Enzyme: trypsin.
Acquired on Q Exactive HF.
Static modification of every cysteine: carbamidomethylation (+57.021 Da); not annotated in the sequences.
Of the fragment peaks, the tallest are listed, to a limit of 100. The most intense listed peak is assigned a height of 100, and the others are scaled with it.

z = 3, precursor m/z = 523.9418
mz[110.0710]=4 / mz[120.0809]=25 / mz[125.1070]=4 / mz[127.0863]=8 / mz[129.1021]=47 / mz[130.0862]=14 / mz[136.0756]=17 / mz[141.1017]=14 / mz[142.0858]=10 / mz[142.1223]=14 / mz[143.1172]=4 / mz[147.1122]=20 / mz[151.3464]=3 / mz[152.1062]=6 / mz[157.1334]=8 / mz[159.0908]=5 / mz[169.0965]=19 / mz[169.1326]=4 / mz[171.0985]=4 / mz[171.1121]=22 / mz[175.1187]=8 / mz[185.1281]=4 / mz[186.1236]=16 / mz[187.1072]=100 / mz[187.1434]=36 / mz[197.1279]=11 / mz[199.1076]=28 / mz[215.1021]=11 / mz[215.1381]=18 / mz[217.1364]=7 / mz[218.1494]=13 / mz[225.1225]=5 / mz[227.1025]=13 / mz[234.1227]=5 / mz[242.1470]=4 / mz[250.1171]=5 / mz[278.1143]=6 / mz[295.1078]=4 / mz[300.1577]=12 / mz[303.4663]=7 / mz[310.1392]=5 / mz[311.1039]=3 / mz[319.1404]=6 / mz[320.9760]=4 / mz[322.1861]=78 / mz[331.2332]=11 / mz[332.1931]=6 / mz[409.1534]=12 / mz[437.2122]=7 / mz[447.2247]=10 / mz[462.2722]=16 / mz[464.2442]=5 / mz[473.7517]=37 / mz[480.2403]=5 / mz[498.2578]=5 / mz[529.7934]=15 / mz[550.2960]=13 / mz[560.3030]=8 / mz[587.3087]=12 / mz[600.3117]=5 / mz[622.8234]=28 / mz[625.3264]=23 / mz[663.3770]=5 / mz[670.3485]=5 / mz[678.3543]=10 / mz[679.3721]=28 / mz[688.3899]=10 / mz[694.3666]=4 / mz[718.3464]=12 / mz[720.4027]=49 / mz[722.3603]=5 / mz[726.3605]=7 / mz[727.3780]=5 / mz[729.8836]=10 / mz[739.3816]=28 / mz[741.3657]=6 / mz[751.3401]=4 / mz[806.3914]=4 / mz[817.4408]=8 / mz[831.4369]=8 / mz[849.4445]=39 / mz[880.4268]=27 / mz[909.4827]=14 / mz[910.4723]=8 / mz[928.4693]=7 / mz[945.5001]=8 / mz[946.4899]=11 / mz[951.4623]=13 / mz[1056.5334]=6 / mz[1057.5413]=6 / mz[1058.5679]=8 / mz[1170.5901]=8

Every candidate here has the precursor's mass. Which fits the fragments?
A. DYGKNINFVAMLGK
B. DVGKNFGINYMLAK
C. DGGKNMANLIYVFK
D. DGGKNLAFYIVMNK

Best fit: B
b and y ions matched in the spectrum: 1 for A, 12 for B, 2 for C and 1 for D.

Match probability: 99%
What each peak is:
187.1072,a2
129.1021,y1-H2O
739.3816,y6
120.0809,imm(F)
625.3264,y5
147.1122,y1
136.0756,imm(Y)
462.2722,y4
130.0862,y1-NH3
909.4827,y8
218.1494,y2
718.3464,b7
409.1534,NYM internal
215.1021,b2
331.2332,y3
678.3543,y12++
831.4369,b8
1170.5901,y10
319.1404,NFG internal
722.3603,y6-NH3
Probably mixed in: LTIADLQEKIDNAK, 3+, precursor 524.63. Ions: b2 215.1381, y3 332.1931, y5 560.3030, y7 817.4408, y8 945.5001